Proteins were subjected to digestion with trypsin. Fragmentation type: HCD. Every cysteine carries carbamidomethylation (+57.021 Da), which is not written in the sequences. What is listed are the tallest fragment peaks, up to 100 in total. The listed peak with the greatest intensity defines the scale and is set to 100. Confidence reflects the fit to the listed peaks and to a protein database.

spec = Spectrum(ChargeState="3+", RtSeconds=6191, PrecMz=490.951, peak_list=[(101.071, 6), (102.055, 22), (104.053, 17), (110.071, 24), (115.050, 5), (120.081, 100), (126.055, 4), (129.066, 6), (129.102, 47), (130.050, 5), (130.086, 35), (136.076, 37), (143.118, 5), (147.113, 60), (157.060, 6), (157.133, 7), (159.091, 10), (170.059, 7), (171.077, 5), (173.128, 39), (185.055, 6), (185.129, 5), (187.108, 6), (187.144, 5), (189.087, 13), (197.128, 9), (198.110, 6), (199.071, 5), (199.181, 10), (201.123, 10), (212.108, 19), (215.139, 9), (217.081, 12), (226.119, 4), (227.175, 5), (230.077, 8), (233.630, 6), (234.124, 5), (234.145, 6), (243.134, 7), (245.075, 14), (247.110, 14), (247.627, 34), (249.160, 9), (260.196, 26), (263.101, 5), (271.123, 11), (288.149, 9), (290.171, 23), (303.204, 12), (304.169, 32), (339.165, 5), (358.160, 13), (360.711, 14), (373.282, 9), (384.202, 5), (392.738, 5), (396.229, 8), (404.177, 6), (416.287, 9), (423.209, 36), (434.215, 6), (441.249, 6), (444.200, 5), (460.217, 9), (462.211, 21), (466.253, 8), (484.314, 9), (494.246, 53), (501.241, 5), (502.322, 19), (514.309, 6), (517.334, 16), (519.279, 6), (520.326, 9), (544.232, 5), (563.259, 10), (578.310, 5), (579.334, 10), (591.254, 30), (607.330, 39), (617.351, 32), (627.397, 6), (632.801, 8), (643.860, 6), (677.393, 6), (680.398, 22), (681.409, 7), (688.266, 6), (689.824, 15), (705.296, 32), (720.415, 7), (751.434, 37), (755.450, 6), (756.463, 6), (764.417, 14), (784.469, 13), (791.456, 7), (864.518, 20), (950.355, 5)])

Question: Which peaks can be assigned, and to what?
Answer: 102.055 immonium E; 110.071 immonium H; 129.102 y1-H2O; 130.086 y1-NH3; 136.076 immonium Y; 147.113 y1; 212.108 b3 2+; 247.627 b4 2+; 303.204 y3; 304.169 b5 2+; 360.711 b6 2+; 396.229 b7 2+; 416.287 y4; 423.209 b3; 466.253 a4; 494.246 b4; 517.334 y5; 519.279 b9-H2O 2+; 579.334 a5; 607.330 b5; 680.398 y6; 720.415 b6; 751.434 y7; 791.456 b7; 864.518 y8

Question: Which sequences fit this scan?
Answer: REHALLAYTLGVK
Certainty: 0.99

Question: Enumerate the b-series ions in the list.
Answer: b3, b4, b5, b6 and b7.

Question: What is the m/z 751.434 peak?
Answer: Peak at m/z 751.434, assigned y7: the last 7 residues (AYTLGVK), charge 1+.

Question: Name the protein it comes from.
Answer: Elongation factor 1-alpha 1 (EEF1A1, P68104), residues 134 to 146 (shared; other genes: 2).